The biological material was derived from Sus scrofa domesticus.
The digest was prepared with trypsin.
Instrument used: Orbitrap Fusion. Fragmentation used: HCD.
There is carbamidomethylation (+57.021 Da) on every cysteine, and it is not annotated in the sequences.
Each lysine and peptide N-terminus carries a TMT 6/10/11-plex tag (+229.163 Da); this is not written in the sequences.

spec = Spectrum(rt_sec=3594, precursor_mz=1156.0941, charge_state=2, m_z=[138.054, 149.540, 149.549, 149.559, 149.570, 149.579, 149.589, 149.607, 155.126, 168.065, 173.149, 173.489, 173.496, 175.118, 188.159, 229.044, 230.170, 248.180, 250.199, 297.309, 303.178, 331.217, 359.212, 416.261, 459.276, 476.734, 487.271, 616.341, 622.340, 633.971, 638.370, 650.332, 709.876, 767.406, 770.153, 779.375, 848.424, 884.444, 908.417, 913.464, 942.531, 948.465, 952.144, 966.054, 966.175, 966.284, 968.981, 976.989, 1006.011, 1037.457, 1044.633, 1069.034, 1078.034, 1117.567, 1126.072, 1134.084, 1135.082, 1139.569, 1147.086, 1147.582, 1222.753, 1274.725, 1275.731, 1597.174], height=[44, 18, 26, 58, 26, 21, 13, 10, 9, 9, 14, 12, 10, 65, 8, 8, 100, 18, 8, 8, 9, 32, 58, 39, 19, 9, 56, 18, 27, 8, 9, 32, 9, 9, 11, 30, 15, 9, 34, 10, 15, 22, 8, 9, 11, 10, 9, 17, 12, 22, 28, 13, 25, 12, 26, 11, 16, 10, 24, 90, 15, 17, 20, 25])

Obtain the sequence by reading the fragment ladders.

From precursor m/z 1156.0941 and charge 2+, the neutral mass comes to 2310.174 Da.

y ladder as read from the C-terminus, with water plus a proton (19.018) as the base:
y1 175.118: +156.100 = R
y2 303.178: +128.060 = Q
y3 416.261: +113.083 = L/I
y5 616.341: +200.080 = a gap that fits A + E (order open)
y7 1044.633: +428.292 = a gap that fits A + K(+229.16) (order open)
y9 1274.725: +230.092 = a gap that fits E + T, or M + V (order open)
The whole peptide (MH+) lies 1036.46 above the last y ion, matching a gap that this step does not resolve

b series (read from the N-terminus; start 1.007, a proton):
b1 359.212: +358.205 = E with the terminal +229.16
b2 487.271: +128.059 = Q
b3 650.332: +163.061 = Y
b4 779.375: +129.043 = E
b5 908.417: +129.042 = E
b6 1037.457: +129.040 = E

These singly charged ions give only part of the sequence: EQYEEE[gap 230.092][gap 428.292][gap 200.080]LQR. Read L as L or I.

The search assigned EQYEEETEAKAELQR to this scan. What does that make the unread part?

230.092 Da is TE, whose residues add up to 230.090.
428.292 Da is AK[TMT6plex], whose residues add up to 428.295.
200.080 Da is AE, whose residues add up to 200.080.
Peptide mass: 2310.175 Da (calculated).

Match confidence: 0.99
Fragment matches: y1 (175.118); y2 (303.178); y3 (416.261); y5 (616.341); y7 (1044.633); y9 (1274.725); y14 2+ (976.989); b1 (359.212); b2 (487.271); b3 (650.332); b4 (779.375); b5 (908.417); b6 (1037.457); b10 2+ (848.424); b12 2+ (948.465); b14 2+ (1069.034); a1 (331.217); a2 (459.276); a3 (622.340); parent-H2O 2+ (1147.086); parent-NH3 2+ (1147.582); cleaved tag (230.170); y9 isotope (1275.731)